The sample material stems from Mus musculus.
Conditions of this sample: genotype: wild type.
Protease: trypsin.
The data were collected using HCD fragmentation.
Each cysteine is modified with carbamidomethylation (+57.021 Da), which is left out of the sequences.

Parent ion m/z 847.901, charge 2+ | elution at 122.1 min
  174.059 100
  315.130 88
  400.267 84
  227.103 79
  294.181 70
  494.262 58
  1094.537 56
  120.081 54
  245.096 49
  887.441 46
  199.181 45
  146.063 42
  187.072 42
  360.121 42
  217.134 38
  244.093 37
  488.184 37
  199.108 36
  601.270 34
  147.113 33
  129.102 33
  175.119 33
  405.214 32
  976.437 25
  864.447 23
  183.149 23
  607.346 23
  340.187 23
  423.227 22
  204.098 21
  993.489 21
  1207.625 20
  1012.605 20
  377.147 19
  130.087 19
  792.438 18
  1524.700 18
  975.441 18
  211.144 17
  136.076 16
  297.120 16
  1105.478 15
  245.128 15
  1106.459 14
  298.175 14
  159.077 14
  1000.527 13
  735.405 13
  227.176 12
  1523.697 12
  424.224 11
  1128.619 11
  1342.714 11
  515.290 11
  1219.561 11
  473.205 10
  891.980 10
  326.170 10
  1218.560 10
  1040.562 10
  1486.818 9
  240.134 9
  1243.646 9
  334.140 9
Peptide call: [+42.0106]-MADQLTEEQIAEFK 99%
Formula: C73H115N17O27S; Monoisotopic mass: 1693.7869 Da; Matched intensity: 54%; Measured neutral mass: 1693.787 Da; Order not shown by the fragments: none
Labelled peaks: b1 = 174.059; int(ADQ) = 315.130; y2 = 294.181; y4 = 494.262; y9 = 1094.537; F immonium = 120.081; b2 = 245.096; a1 = 146.063; int(AD) = 187.072; b3 = 360.121; int(DQ) = 244.093; b4 = 488.184; b5 = 601.270; y1 = 147.113; y1-H2O = 129.102; y3-H2O = 405.214; y7 = 864.447; y5 = 607.346; y3 = 423.227; y8 = 993.489; y10 = 1207.625; y1-NH3 = 130.087; int(AD-CO) = 159.077; y6 = 735.405